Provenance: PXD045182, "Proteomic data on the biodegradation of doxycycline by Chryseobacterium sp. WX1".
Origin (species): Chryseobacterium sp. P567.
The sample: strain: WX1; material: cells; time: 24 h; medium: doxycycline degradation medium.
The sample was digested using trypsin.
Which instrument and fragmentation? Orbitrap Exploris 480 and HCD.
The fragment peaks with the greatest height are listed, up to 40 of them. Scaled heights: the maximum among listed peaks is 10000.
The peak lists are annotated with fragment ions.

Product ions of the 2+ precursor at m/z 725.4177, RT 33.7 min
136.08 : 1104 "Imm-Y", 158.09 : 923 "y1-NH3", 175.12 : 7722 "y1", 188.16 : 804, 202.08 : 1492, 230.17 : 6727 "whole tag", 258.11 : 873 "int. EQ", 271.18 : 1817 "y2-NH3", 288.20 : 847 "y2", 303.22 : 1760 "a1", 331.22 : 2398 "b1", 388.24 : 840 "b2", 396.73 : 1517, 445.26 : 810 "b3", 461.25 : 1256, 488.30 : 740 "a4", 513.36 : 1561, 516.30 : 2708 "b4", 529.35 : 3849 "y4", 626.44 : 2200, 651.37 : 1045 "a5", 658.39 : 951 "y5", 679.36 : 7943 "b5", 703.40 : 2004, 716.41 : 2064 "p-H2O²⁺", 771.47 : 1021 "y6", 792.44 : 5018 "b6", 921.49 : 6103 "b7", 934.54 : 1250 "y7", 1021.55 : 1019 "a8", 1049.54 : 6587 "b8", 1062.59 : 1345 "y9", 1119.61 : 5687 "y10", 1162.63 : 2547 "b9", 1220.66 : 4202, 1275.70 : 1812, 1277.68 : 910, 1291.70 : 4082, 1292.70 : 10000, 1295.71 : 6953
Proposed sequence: (tmt)-TGGAYIEQIIR
Posterior probability: 0.99
Elemental formula: C62[13C]4H109N16[15N]O19 | Calculated monoisotopic mass: 1448.8190 Da | Intensity explained: 66% | Measured neutral mass: 1448.821 Da | Residues whose order the peaks leave open: none